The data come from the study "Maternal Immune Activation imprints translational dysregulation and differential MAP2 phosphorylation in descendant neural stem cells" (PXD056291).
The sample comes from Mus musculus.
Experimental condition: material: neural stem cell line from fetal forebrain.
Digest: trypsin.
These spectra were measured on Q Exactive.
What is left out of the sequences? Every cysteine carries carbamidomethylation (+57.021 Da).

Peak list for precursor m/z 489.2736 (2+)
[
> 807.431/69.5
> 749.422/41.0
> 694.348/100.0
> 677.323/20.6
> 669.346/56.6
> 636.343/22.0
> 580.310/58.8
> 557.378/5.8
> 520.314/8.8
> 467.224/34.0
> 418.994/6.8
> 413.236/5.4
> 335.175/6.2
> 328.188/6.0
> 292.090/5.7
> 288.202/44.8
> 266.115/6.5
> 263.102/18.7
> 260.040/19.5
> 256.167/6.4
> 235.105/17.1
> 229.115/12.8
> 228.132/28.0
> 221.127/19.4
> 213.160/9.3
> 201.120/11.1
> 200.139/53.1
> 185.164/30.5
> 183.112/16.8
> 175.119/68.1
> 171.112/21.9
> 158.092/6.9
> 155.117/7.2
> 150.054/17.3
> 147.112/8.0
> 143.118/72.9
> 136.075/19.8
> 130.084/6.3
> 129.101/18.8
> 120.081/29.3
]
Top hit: GLLNLYER
Match probability: 99%
Close rivals: n/a
Monoisotopic mass: 976.5342 Da | Matched intensity: 54% | Bond coverage: 5 of 7 | Protein match: Lanosterol synthase (Lss, Q8BLN5) | Taxon: Mus musculus | Neutral mass: 976.533 Da | Residues the ladder does not order: G1-L2, Y6-E7
Peak identities: 136.075 = Imm-Y; 143.118 = a2; 158.092 = y1-17; 171.112 = b2; 175.119 = y1; 200.139 = internal-LN-28; 228.132 = internal-LN; 467.224 = y3; 580.310 = y4; 677.323 = y5-17; 694.348 = y5; 807.431 = y6